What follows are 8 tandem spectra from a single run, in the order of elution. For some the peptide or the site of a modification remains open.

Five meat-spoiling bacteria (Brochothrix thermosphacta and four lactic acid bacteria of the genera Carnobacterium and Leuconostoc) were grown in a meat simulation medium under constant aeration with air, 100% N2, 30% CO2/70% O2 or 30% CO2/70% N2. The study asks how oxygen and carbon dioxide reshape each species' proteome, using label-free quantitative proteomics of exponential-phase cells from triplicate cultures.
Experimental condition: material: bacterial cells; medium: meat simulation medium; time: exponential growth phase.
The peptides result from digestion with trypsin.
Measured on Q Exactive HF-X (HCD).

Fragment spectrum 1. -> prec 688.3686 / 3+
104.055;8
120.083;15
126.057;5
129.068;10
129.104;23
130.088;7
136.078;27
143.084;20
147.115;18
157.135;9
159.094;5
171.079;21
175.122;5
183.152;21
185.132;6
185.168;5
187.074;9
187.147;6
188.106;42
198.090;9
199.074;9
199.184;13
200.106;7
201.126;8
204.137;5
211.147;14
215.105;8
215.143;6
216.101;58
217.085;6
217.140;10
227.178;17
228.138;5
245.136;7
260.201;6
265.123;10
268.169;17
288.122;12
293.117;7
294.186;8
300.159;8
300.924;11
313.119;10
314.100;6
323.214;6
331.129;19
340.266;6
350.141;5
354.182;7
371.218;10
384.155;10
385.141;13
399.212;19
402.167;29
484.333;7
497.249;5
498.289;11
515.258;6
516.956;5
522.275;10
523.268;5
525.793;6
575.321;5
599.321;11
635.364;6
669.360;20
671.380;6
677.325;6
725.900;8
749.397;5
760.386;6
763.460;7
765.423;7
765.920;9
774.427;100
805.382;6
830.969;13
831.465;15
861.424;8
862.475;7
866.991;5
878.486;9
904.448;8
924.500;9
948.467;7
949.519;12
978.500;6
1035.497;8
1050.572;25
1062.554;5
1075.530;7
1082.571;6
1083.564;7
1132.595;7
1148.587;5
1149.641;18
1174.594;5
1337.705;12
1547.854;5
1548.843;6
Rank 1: NTDALPLGMVTADKINNFK via the M+1 peak (99%)
Chemical formula: C90H148N24O29S
Monoisotopic mass: 2061.0565 Da
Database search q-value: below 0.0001
Neutral mass: 2062.084 Da (M+1 peak)
Peak annotations: 104.055: imm M, 120.083: imm F, 129.104: y_1-18, 130.088: y_1-17, 147.115: y_1, 157.135: internal-AL-28, 183.152: internal-LP-28, 185.132: internal-AL, 187.074: internal-DA, 188.106: a_2, 198.090: b_2-18, 199.074: b_2-17, 201.126: internal-VT, 211.147: internal-LP, 216.101: b_2, 217.085: internal-TD, 228.138: internal-IN, 268.169: internal-PLG, 288.122: internal-TDA, 294.186: y_2, 300.159: internal-DAL, 313.119: b_3-18, 314.100: b_3-17, 331.129: b_3, 384.155: b_4-18, 385.141: b_4-17, 399.212: internal-PLGM, 402.167: b_4, 515.258: b_5, 522.275: y_4, 525.793: y_9(2+), 575.321: y_10(2+), 635.364: y_5, 669.360: y_12(2+), 725.900: y_13(2+), 763.460: y_6, 765.423: y_14-18(2+), 765.920: y_14-17(2+), 774.427: y_14(2+), 830.969: y_15(2+), 831.465: y_15(2+) isotope, 878.486: y_7, 949.519: y_8, 1050.572: y_9, 1149.641: y_10, 1337.705: y_12, 1547.854: y_14

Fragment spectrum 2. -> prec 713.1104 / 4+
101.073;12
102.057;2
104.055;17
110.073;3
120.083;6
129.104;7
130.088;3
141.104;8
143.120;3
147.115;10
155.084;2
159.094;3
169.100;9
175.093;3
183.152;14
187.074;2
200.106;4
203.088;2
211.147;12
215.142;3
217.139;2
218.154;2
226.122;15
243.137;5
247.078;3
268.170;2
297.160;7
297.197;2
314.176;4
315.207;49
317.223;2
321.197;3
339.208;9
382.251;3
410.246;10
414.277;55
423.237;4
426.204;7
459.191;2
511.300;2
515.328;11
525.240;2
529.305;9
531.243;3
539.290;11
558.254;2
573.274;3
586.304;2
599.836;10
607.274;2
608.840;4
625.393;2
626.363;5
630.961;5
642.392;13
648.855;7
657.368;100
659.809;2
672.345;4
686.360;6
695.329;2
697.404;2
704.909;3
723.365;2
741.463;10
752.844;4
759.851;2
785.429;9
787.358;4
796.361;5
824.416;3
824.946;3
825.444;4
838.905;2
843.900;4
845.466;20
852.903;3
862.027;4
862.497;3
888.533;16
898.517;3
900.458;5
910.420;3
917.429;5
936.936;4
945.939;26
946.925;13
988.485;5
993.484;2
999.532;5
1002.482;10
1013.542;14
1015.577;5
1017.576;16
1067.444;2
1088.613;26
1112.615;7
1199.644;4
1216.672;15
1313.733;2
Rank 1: APFGGGVHTPEMHADSLEGLMAQTPGLK via the M+1 peak (99%)
Chemical formula: C124H194N34O39S2
Monoisotopic mass: 2847.3684 Da
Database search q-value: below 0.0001
Source protein: Alpha-ketoacid dehydrogenase subunit beta (pdhB, A0A1D2LSI4)
Protein positions: 117-144
Neutral mass: 2848.412 Da (M+1 peak)
Peak annotations: 101.073: imm Q, 102.057: imm E, 104.055: imm M, 110.073: imm H, 120.083: imm F, 129.104: y_1-18, 130.088: y_1-17, 141.104: a_2, 147.115: y_1, 169.100: b_2, 268.170: internal-PGL, 317.223: y_3, 414.277: y_4, 423.237: y_8(2+), 515.328: y_5, 531.243: b_16(3+), 586.304: b_7, 626.363: y_6-17, 630.961: b_19(3+), 659.809: b_13(2+), 695.329: b_14(2+), 697.404: y_7-17, 723.365: b_8, 752.844: b_15(2+), 787.358: b_16-18(2+), 796.361: b_16(2+), 824.416: b_9, 843.900: b_17-18(2+), 845.466: y_8, 852.903: b_17(2+), 917.429: b_18(2+), 936.936: b_19-18(2+), 945.939: b_19(2+), 993.484: b_20-18(2+), 1002.482: b_20(2+), 1015.577: y_10

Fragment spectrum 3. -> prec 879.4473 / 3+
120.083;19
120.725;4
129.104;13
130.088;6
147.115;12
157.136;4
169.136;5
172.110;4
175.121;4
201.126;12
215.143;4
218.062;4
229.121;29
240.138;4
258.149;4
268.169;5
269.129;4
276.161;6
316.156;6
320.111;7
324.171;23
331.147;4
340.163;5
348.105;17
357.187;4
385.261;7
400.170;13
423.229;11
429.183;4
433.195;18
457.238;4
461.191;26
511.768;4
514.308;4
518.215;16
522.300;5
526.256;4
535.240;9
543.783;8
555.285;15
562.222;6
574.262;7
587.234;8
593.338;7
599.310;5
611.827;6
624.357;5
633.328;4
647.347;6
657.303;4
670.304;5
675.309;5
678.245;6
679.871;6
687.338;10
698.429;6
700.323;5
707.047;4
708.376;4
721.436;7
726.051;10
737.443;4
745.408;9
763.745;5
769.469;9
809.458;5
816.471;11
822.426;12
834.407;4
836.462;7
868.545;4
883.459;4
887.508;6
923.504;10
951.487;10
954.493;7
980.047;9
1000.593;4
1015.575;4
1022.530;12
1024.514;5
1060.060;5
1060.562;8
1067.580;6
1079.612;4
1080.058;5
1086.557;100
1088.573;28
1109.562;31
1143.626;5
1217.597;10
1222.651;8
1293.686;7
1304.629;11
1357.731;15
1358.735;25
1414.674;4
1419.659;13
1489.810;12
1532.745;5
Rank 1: C(+39.99)GFIGC(+57.02)INNKPVAISADDKAVFEK (70%)
Neutral mass: 2635.320 Da
Peak annotations: 120.083: imm F, 129.104: y_1-18, 130.088: y_1-17, 147.115: y_1, 258.149: y_2-18, 268.169: internal-PVA, 276.161: y_2, 320.111: a_3, 331.147: internal-IGC(+57.02), 348.105: b_3, 423.229: y_3, 433.195: a_4, 461.191: b_4, 511.768: y_9(2+), 518.215: b_5, 522.300: y_4, 555.285: y_10(2+), 574.262: b_10(2+), 593.338: y_5, 611.827: y_11(2+), 647.347: y_12(2+), 678.245: b_6, 721.436: y_6, 745.408: y_14(2+), 763.745: y_21(3+), 809.458: y_15(2+), 836.462: y_7, 923.504: y_17(2+), 951.487: y_8, 980.047: y_18(2+), 1022.530: y_9, 1060.060: y_19(2+), 1060.562: y_19(2+) isotope, 1080.058: y_20-17(2+), 1088.573: y_20(2+), 1109.562: y_10, 1222.651: y_11, 1293.686: y_12, 1414.674: b_13, 1489.810: y_14

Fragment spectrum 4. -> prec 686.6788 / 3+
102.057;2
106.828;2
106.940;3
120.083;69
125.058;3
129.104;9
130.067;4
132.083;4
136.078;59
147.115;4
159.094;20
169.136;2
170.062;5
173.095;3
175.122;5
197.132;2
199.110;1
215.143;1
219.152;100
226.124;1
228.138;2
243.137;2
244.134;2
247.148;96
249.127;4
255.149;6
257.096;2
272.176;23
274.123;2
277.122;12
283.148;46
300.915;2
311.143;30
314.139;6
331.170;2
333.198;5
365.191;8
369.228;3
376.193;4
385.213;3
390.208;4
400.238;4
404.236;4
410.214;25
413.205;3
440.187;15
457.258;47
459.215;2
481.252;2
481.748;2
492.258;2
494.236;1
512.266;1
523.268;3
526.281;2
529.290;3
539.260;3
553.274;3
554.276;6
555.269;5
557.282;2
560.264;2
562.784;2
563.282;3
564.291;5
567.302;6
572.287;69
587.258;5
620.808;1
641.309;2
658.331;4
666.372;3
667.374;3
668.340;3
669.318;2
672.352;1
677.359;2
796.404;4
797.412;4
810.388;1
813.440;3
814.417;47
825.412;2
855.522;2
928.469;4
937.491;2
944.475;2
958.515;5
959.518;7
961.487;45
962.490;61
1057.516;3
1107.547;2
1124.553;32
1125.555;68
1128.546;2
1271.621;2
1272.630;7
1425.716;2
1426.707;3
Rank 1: WSNDKPVTAEDFVYAWK via the M+2 peak (98%)
Chemical formula: C97H134N22O28
Monoisotopic mass: 2054.9738 Da
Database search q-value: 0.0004
Source protein: Peptide ABC transporter substrate-binding protein (BTBSAS_40076, A0A1D2L3X5)
Protein positions: 112-128
Neutral mass: 2057.015 Da (M+2 peak)
Peak annotations: 102.057: imm E, 120.083: imm F, 129.104: y_1-18, 136.078: imm Y, 147.115: y_1, 159.094: imm W, 274.123: b_2, 333.198: y_2, 404.236: y_3, 567.302: y_4, 666.372: y_5, 667.374: y_5 isotope, 810.388: b_7-17, 813.440: y_6, 928.469: b_8, 1057.516: y_8, 1128.546: b_10, 1425.716: y_12

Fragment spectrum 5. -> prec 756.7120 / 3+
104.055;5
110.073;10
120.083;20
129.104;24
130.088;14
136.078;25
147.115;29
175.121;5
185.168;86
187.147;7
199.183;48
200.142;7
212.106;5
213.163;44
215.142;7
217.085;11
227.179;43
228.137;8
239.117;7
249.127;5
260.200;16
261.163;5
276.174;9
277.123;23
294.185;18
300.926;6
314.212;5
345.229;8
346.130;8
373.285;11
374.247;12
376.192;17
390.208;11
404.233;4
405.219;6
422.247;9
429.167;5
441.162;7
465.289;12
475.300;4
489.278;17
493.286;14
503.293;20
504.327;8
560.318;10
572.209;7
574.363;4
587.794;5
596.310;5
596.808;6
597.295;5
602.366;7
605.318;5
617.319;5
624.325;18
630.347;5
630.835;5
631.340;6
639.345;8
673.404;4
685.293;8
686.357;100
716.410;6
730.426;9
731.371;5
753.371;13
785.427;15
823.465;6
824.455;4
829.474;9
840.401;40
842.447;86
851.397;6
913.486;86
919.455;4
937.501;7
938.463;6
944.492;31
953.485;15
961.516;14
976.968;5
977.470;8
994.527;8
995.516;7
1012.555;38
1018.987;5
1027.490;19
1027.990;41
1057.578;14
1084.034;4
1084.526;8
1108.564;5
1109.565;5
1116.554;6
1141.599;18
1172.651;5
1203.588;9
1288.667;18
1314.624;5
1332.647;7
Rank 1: VLTDETFKESYLSEMAQFK via the M+2 peak (99%)
Chemical formula: C102H156N22O34S
Monoisotopic mass: 2265.0875 Da
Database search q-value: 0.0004
Neutral mass: 2267.114 Da (M+2 peak)
Peak annotations: 104.055: imm M, 120.083: imm F, 129.104: y_1-18, 130.088: y_1-17, 136.078: imm Y, 147.115: y_1, 185.168: a_2, 213.163: b_2, 276.174: y_2-18, 294.185: y_2, 314.212: b_3, 346.130: internal-TDE, 404.233: y_3-18, 405.219: y_3-17, 422.247: y_3, 493.286: y_4, 624.325: y_5, 753.371: y_6, 840.401: y_7, 919.455: y_15(2+), 953.485: y_8, 976.968: y_16(2+), 977.470: y_16(2+) isotope, 1027.490: y_17(2+), 1027.990: y_17(2+) isotope, 1084.034: y_18(2+), 1116.554: y_9, 1203.588: y_10, 1314.624: y_11-18

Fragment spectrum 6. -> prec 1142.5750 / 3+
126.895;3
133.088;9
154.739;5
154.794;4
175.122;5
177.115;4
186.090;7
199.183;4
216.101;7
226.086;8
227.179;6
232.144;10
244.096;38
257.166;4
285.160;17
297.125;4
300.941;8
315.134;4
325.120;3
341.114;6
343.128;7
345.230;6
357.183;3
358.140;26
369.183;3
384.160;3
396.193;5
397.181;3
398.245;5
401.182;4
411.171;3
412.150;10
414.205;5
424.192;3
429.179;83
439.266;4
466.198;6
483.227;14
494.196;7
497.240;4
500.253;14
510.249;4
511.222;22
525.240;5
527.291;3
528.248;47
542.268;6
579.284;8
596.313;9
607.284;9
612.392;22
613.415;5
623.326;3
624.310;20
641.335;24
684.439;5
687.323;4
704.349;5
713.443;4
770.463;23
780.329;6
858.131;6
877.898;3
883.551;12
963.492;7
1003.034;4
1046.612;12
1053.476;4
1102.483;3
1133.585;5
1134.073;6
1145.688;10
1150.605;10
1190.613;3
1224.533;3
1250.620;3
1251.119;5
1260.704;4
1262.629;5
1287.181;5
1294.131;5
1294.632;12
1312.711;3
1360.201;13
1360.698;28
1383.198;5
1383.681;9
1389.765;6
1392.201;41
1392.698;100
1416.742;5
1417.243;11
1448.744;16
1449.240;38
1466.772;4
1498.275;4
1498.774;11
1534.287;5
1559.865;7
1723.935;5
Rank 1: NENAVLPVSAYM(+15.99)DGSHYGIEDVYLGTPAVIGR via the M+2 peak (95%); else NENAVLPVSAYMDGSH(+15.99)YGIEDVYLGTPAVIGR via the M+2 peak (5%)
The site of the modification is ambiguous.
Chemical formula: C151H231N39O50S
Monoisotopic mass: 3422.6453 Da
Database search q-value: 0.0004
Source protein: L-lactate dehydrogenase (ldhL, A0A2X0QLU9)
Protein positions: 247-278
Neutral mass: 3424.703 Da (M+2 peak)
Peak annotations (first sequence): 175.122: y_1, 186.090: internal-NA, 216.101: a_2, 226.086: b_2-18, 232.144: y_2, 244.096: b_2, 285.160: internal-NAV, 297.125: internal-ENA-18, 315.134: internal-ENA, 341.114: b_3-17, 345.230: y_3, 358.140: b_3, 398.245: internal-NAVL, 401.182: a_4, 411.171: b_4-18, 412.150: b_4-17, 414.205: internal-ENAV, 429.179: b_4, 500.253: a_5, 511.222: b_5-17, 528.248: b_5, 612.392: y_6, 623.326: b_6-18, 624.310: b_6-17, 641.335: b_6, 713.443: y_7, 770.463: y_8, 883.551: y_9, 1046.612: y_10, 1145.688: y_11, 1250.620: y_23(2+), 1251.119: y_23(2+) isotope, 1260.704: y_12, 1294.131: y_24(2+), 1294.632: y_24(2+) isotope, 1360.201: y_26-64(2+), 1360.698: y_26-64(2+) isotope, 1383.198: y_26-18(2+), 1383.681: y_26-17(2+), 1389.765: y_13, 1392.201: y_26(2+), 1392.698: y_26(2+) isotope, 1416.742: y_27-64(2+), 1417.243: y_27-64(2+) isotope, 1448.744: y_27(2+), 1449.240: y_27(2+) isotope, 1498.275: y_28(2+), 1498.774: y_28(2+) isotope, 1559.865: y_15

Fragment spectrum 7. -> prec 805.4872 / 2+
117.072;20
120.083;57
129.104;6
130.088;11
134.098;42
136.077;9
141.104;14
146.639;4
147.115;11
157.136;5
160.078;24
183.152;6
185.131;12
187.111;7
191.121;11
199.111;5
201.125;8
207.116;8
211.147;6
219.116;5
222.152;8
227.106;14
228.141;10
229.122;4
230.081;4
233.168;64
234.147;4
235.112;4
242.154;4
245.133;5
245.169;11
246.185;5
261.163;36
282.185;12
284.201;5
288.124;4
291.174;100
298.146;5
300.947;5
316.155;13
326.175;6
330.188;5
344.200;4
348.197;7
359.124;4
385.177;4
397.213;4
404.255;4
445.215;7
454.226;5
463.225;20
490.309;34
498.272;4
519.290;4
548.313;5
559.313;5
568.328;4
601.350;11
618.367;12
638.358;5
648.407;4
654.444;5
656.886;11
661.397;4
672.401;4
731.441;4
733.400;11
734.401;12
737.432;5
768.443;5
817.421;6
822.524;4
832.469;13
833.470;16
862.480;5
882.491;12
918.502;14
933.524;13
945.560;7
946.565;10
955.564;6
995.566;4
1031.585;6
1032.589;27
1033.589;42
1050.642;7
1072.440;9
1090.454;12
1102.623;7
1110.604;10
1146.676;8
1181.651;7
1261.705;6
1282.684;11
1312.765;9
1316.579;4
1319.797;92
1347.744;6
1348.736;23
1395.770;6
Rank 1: ALIPLAIGAEGSGLISK (65%)
Neutral mass: 1608.960 Da
Peak annotations: 129.104: y_1-18, 130.088: y_1-17, 147.115: y_1, 157.136: a_2, 185.131: b_2, 234.147: y_2, 656.886: y_14(2+), 661.397: y_7, 918.502: y_10, 1031.585: y_11, 1102.623: y_12, 1312.765: y_14

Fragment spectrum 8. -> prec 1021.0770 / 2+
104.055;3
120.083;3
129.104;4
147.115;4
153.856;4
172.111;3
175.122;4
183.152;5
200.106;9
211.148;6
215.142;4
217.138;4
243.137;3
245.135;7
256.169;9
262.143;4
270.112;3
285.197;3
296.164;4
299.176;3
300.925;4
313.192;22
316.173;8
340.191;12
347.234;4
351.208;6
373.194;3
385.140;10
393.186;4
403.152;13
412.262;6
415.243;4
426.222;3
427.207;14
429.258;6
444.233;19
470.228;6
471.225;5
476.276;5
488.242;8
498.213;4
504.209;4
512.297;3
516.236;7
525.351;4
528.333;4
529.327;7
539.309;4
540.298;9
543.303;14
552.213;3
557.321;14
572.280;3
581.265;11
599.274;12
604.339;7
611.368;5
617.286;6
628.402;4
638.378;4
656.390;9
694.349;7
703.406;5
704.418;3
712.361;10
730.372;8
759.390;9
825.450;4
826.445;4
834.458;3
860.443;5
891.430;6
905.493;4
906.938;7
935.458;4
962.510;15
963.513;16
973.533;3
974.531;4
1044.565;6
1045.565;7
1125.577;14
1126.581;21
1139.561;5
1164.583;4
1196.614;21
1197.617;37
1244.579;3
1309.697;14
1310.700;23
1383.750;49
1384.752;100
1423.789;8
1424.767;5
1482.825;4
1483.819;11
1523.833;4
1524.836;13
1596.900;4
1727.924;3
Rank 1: QAIMLVPEIALTPQMVER via the M+2 peak (99%)
Chemical formula: C90H155N23O26S2
Monoisotopic mass: 2038.0955 Da
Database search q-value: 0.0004
Source protein: Replication restart protein PriA (priA, A0A1D2LDI7)
Protein positions: 316-333
Neutral mass: 2040.139 Da (M+2 peak)
Peak annotations: 104.055: imm M, 172.111: a_2, 175.122: y_1, 200.106: b_2, 285.197: a_3, 296.164: b_3-17, 313.192: b_3, 316.173: internal-AIM, 340.191: internal-PEI, 426.222: b_4-18, 427.207: b_4-17, 429.258: internal-AIML, 444.233: b_4, 529.327: a_5, 539.309: b_5-18, 540.298: b_5-17, 557.321: b_5, 638.378: b_6-18, 656.390: b_6, 759.390: y_6, 860.443: y_7, 973.533: y_8, 974.531: y_8 isotope, 1044.565: y_9, 1045.565: y_9 isotope, 1383.750: y_12, 1384.752: y_12 isotope, 1482.825: y_13, 1483.819: y_13 isotope